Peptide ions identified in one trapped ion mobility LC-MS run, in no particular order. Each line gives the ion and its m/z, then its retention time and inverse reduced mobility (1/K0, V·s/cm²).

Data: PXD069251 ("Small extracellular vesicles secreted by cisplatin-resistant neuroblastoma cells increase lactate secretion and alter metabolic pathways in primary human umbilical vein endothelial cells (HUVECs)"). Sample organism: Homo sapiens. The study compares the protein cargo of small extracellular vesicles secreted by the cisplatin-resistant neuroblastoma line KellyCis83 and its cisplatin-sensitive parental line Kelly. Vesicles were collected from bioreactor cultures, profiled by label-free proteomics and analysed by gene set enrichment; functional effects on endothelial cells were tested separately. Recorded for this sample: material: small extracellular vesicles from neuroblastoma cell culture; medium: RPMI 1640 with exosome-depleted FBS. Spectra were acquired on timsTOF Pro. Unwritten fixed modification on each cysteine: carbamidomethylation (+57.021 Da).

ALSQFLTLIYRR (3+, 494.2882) RT 45.7 min; 1/K0 = 0.801
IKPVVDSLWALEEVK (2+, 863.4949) RT 43.9 min; 1/K0 = 1.101
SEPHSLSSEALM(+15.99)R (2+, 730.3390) RT 14.9 min; 1/K0 = 1.006
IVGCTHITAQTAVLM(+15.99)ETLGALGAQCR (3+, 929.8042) RT 44.7 min; 1/K0 = 1.166
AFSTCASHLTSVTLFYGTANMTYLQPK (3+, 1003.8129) RT 40.7 min; 1/K0 = 1.019
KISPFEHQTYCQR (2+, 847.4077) RT 13.1 min; 1/K0 = 1.051
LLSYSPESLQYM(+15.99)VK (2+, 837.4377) RT 34.9 min; 1/K0 = 1.090
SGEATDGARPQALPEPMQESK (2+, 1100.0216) RT 20.6 min; 1/K0 = 1.187
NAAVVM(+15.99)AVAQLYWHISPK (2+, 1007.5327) RT 49.1 min; 1/K0 = 1.292
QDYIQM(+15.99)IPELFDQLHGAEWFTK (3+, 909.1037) RT 56.5 min; 1/K0 = 1.054
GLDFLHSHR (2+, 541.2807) RT 18.1 min; 1/K0 = 0.873
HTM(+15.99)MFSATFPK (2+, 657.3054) RT 24.4 min; 1/K0 = 0.953
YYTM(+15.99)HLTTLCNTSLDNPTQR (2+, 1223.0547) RT 27.6 min; 1/K0 = 1.255
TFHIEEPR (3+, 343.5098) RT 17.0 min; 1/K0 = 0.709
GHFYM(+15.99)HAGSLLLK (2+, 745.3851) RT 20.8 min; 1/K0 = 1.035
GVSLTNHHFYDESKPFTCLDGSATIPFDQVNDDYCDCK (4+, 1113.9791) RT 40.3 min; 1/K0 = 0.986
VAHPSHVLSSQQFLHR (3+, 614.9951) RT 16.5 min; 1/K0 = 0.892
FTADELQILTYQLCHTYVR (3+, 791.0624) RT 51.5 min; 1/K0 = 1.026
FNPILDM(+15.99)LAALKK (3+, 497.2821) RT 42.9 min; 1/K0 = 0.775
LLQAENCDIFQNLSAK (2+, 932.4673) RT 38.9 min; 1/K0 = 1.150
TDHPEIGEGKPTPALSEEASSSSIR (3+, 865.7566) RT 21.8 min; 1/K0 = 0.973
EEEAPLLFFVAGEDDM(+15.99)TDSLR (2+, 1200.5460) RT 55.1 min; 1/K0 = 1.283
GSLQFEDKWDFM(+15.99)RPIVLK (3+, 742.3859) RT 38.8 min; 1/K0 = 0.960
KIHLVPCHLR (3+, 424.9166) RT 12.4 min; 1/K0 = 0.752
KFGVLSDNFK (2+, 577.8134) RT 24.7 min; 1/K0 = 0.917
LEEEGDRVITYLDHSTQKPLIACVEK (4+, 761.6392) RT 35.5 min; 1/K0 = 0.985
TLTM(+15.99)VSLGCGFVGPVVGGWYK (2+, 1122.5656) RT 50.7 min; 1/K0 = 1.238
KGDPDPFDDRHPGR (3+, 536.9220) RT 10.9 min; 1/K0 = 0.742
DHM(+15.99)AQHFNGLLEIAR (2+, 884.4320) RT 28.8 min; 1/K0 = 1.106
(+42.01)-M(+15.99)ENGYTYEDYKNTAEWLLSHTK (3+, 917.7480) RT 46.2 min; 1/K0 = 1.108
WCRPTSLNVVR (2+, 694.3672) RT 22.3 min; 1/K0 = 0.979